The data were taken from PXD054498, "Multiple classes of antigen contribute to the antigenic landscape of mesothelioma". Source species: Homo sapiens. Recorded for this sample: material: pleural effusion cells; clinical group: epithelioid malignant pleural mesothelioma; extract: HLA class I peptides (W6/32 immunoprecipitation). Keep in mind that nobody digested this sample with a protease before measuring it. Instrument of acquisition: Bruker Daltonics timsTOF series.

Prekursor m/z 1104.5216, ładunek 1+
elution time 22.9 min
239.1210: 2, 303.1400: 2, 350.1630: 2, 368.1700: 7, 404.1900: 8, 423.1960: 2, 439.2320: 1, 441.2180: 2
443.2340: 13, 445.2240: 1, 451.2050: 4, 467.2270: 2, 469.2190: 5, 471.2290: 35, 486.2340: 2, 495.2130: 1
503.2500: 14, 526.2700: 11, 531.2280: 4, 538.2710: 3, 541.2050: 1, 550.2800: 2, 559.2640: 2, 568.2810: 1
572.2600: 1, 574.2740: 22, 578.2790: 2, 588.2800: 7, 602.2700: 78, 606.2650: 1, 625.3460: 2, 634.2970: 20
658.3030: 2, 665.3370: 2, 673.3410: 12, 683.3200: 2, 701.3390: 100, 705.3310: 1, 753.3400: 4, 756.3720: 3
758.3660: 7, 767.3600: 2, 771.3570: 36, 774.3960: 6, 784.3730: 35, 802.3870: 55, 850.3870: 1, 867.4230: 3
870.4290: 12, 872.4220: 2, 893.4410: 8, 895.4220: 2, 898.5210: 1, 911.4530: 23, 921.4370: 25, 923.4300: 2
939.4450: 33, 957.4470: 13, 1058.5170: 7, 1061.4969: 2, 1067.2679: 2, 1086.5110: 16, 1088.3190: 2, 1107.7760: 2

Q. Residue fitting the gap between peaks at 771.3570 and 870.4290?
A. Here the gap is 99.0720, a match for valine (V) with its residue mass of 99.0684.

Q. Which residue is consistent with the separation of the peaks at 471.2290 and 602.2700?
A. Measured gap 131.0410 versus residue mass 131.0405: a match to methionine (M).

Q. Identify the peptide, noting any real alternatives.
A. AYVHMVTHF, high, 99%

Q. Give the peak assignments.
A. {"y2": 303.1400, "internal VHM": 368.1700, "y3": 404.1900, "a4": 443.2340, "internal HMVT": 469.2190, "b4": 471.2290, "y4": 503.2500, "internal YVHM": 531.2280, "a5": 574.2740, "b5": 602.2700, "y5": 634.2970, "a6": 673.3410, "b6-H2O": 683.3200, "b6": 701.3390, "y6-H2O": 753.3400, "y6": 771.3570, "a7": 774.3960, "b7-H2O": 784.3730, "b7": 802.3870, "y7": 870.4290, "a8": 911.4530, "b8-H2O": 921.4370, "b8": 939.4450, "prec-H2O": 1086.5110}

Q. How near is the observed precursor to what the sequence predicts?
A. Using the theoretical m/z of 1104.5295, one obtains an error of -7.2 ppm.

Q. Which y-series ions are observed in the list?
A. y2, y3, y4, y5, y6 and y7.